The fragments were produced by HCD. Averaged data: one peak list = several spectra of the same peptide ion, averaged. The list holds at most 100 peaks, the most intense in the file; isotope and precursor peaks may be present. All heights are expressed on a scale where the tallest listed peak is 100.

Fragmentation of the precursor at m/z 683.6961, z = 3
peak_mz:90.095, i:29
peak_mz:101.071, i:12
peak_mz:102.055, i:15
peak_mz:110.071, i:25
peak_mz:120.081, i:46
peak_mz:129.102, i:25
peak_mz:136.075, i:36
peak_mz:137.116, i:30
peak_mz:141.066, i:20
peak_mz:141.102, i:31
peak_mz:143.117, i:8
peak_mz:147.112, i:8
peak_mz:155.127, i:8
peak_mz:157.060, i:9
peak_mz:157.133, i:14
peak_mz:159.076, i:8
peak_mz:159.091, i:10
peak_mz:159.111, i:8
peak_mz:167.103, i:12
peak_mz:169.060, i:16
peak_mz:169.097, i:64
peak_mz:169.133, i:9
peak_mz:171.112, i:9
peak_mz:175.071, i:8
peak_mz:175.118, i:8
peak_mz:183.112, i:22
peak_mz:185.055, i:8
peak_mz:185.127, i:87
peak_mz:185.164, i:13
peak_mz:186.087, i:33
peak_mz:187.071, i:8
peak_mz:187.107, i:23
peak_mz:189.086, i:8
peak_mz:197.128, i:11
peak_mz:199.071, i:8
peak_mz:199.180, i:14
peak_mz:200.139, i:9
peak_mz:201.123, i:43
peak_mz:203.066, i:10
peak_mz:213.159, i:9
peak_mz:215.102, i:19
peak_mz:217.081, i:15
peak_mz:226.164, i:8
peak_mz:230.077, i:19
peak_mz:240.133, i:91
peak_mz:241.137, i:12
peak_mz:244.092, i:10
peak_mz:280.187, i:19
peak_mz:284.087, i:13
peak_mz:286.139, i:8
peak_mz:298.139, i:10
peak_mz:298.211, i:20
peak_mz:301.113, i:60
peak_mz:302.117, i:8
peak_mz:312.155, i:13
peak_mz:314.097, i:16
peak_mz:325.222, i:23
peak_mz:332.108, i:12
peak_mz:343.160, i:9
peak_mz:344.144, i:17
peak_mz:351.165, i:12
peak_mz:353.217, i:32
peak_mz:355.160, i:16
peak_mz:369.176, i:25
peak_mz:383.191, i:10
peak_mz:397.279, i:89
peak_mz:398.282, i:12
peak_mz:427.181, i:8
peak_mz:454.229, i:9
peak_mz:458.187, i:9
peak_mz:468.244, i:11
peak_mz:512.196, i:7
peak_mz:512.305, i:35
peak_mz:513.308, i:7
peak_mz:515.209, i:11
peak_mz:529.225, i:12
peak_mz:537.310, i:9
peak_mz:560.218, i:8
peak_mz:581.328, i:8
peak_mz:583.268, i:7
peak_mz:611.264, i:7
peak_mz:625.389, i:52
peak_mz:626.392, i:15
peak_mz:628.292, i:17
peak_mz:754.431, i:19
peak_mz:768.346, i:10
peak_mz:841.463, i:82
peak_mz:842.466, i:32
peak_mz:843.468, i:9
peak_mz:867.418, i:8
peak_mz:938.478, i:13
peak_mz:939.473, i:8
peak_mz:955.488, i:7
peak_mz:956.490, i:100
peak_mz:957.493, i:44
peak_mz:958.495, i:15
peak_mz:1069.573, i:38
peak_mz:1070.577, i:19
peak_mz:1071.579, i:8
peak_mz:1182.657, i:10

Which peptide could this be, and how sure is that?
ANDIDVPAALIDSEIDVLR[+10.0083]
Chance of being right: 99%
Alternative assignments: n/a

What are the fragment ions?
ion	m/z
y1	185.13
y2	298.21
y3	397.28
y4	512.31
y5	625.39
y6	754.43
y7	841.46
y8	956.49
y9	1069.57
y10	1182.66
b2	186.09
b3	301.11
b5	529.23
b6	628.29
b9	867.42
y8-H2O	938.48
b2-NH3	169.06
b3-NH3	284.09
b5-NH3	512.20
b6-NH3	611.26
int PAA	240.13
int DVP	312.16
int DSE-H2O	314.10
int DSE	332.11
int NDI	343.16
int DID	344.14
int PAAL	353.22
int DVPA	383.19
int NDID	458.19
int PAALID	581.33
imm E	102.06
int PAA isotope	241.14
b3 isotope	302.12
y3 isotope	398.28
y4 isotope	513.31
y5 isotope	626.39
y7 isotope	842.47
y7 2nd isotope	843.47
y8-H2O isotope	939.47
y8 isotope	957.49
y8 2nd isotope	958.50
y9 isotope	1070.58
y9 2nd isotope	1071.58

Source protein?
Trigger factor (tig, P0A850), residues 297 to 315.

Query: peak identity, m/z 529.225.
The peak at m/z 529.225 comes from b5, that is, the first 5 residues (ANDID), charge 1+.

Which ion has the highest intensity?
That's y8 at m/z 956.490, in other words the last 8 residues (DSEIDVLR), charge 1+.

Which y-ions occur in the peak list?
y1, y2, y3, y4, y5, y6, y7, y8, y9 and y10.